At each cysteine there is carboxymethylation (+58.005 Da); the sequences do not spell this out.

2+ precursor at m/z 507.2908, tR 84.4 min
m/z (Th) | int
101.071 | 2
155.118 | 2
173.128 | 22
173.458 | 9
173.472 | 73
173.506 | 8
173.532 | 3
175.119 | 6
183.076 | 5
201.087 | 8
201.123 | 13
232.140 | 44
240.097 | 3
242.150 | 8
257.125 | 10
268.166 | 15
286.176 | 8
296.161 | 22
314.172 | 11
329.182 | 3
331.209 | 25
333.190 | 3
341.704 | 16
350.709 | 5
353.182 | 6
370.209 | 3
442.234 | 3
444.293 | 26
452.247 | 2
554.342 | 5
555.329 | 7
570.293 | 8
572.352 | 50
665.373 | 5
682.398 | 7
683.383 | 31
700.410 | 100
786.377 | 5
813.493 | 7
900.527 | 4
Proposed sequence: (ac)-ASIQQLVGR, firm
Modified residues: acetylation on the N-terminus; Chemical formula: C43H76N14O14; Matched intensity: 68%; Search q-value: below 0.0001; Measured neutral mass: 1012.567 Da; Order not fixed by the main ion series: none
Fragment assignments: {"101.071": "immonium Q", "173.128": "internal SI-CO", "175.119": "y1", "183.076": "b2-H2O", "201.087": "b2", "201.123": "internal SI", "232.140": "y2", "242.150": "internal IQ", "257.125": "internal QQ", "286.176": "a3", "296.161": "b3-H2O", "314.172": "b3", "329.182": "internal SIQ", "331.209": "y3", "350.709": "y6^2", "370.209": "internal IQQ", "442.234": "b4", "444.293": "y4", "555.329": "y5-NH3", "570.293": "b5", "572.352": "y5", "700.410": "y6", "813.493": "y7", "900.527": "y8"}

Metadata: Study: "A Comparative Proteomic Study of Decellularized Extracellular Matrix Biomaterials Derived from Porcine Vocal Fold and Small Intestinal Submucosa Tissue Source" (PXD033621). The sample was prepared from Sus scrofa. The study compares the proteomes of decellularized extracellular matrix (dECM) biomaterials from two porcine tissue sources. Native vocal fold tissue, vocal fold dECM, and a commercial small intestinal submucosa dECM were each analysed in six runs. Sample conditions: material: vocal fold; treatment: decellularized. Protein digestion was performed with trypsin. Recorded on Orbitrap Fusion.